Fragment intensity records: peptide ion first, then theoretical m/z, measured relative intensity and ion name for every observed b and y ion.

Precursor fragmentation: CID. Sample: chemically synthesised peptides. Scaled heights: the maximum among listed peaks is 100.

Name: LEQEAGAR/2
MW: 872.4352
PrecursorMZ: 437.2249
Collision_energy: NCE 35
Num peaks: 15
175.12 5 y1
243.13 43 b2
246.16 3 y2
303.18 18 y3
316.16 22 y6++
371.19 12 b3
374.21 18 y4
380.68 5 y7++
500.24 7 b4
503.26 25 y5
571.27 7 b5
628.29 1 b6
631.32 100 y6
699.33 2 b7
760.36 5 y7

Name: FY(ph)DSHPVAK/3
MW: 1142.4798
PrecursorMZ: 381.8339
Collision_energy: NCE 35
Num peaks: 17
147.11 8 y1
207.64 63 y4++
218.15 12 y2
276.17 8 y5++
317.22 10 y3
319.68 100 y6++
365.62 59 b5++
377.20 1 y7++
391.11 8 b2
414.27 90 y4
463.68 16 b7++
498.71 44 y8++
499.19 44 b8++
506.13 67 b3
551.33 1 y5
593.16 3 b4
730.22 21 b5

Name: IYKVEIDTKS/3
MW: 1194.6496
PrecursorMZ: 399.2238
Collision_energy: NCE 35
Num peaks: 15
277.15 3 b2
282.16 2 y5++
317.18 2 b5++
335.19 10 y3
346.68 2 y6++
373.73 3 b6++
431.24 8 b7++
450.22 7 y4
460.26 20 y8++
541.79 100 y9++
545.81 3 b9++
563.30 3 y5
633.36 4 b5
692.35 1 y6
791.41 4 y7

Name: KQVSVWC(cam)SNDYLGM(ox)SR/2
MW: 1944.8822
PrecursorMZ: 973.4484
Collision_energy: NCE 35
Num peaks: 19
356.23 5 b3
466.21 19 y4
542.33 24 b5
579.29 10 y5
702.79 5 y11++
728.41 19 b6
742.36 71 y6
857.38 10 y7
888.44 19 b7
909.40 29 y15++
1058.46 38 y9
1204.54 62 b10
1218.49 62 y10
1367.60 10 b11
1404.57 100 y11
1480.69 19 b12
1503.64 14 y12
1590.67 24 y13
1689.74 19 y14

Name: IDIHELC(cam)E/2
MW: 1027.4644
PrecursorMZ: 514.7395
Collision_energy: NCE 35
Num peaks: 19
148.06 8 y1
229.12 9 b2
304.66 2 b5++
308.09 49 y2
342.20 3 b3
344.14 1 y5++
361.20 1 b6++
400.68 3 y6++
421.18 6 y3
441.21 33 b7++
458.20 7 y7++
479.26 19 b4
550.22 7 y4
608.30 16 b5
687.28 7 y5
721.39 80 b6
800.36 22 y6
881.42 100 b7
915.39 12 y7

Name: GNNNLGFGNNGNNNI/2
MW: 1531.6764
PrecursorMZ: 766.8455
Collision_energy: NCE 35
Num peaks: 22
246.14 2 y2
286.11 1 b3
360.19 7 y3
400.16 8 b4
474.23 4 y4
513.24 51 b5
531.25 5 y5
570.26 12 b6
645.30 12 y6
717.33 31 b7
759.34 2 y7
774.35 1 b8
816.36 69 y8
888.40 10 b9
963.43 22 y9
1002.44 8 b10
1020.45 100 y10
1059.46 3 b11
1133.53 15 y11
1173.50 3 b12
1247.58 4 y12
1287.55 8 b13

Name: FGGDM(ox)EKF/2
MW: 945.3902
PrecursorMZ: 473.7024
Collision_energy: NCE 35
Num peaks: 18
166.09 37 y1
205.10 45 b2
262.12 8 b3
285.63 2 y4++
294.18 17 y2
343.15 1 y5++
371.66 8 y6++
377.15 38 b4
391.16 17 b7++
400.17 19 y7++
423.22 9 y3
524.18 8 b5
570.26 29 y4
653.22 30 b6
685.29 10 y5
742.31 99 y6
781.32 71 b7
799.33 100 y7

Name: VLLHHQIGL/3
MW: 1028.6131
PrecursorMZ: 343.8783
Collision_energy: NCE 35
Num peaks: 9
132.10 4 y1
189.12 5 y2
213.16 3 b2
300.68 7 b5++
364.71 3 b6++
409.24 19 y7++
421.26 10 b7++
449.77 100 b8++
465.78 13 y8++

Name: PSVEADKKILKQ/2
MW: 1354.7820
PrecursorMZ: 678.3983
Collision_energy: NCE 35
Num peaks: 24
275.17 6 y2
284.16 1 b3
388.26 4 y3
413.20 3 b4
472.30 2 y8++
484.24 3 b5
484.77 1 b9++
501.34 13 y4
536.82 1 y9++
541.32 11 b10++
586.36 10 y10++
599.27 12 b6
605.36 100 b11++
629.43 11 y5
727.36 4 b7
757.53 14 y6
855.46 5 b8
872.56 4 y7
943.59 7 y8
968.54 10 b9
1072.64 4 y9
1081.63 18 b10
1171.70 1 y10
1209.72 3 b11

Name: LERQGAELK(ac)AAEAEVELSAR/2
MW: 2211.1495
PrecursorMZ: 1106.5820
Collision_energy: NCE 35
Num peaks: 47
333.19 1 y3
399.24 5 b3
446.27 20 y4
527.29 4 b4
573.29 2 y11++
575.31 5 y5
584.32 2 b5
605.33 2 b11++
655.35 6 b6
669.85 4 b12++
674.38 24 y6
705.37 2 b13++
714.89 1 y13++
769.89 4 b14++
784.39 23 b7
803.43 7 y7
814.93 4 y15++
819.43 2 b15++
843.44 3 y16++
874.46 42 y8
883.95 4 b16++
897.48 4 b8
907.47 4 y17++
940.49 4 b17++
984.01 4 b18++
985.52 87 y18++
1003.51 15 y9
1019.53 3 b19++
1050.04 19 y19++
1067.58 22 b9
1074.54 100 y10
1138.62 7 b10
1145.58 23 y11
1209.66 11 b11
1315.69 19 y12
1338.70 35 b12
1409.74 5 b13
1428.77 39 y13
1538.78 33 b14
1557.81 8 y14
1628.85 6 y15
1637.85 8 b15
1685.87 17 y16
1766.89 22 b16
1813.93 12 y17
1879.98 4 b17
1967.01 3 b18

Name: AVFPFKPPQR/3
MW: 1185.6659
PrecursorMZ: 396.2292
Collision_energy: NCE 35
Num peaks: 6
171.11 14 b2
318.18 21 b3
386.73 2 y6++
435.25 94 y7++
508.79 100 y8++
558.32 1 y9++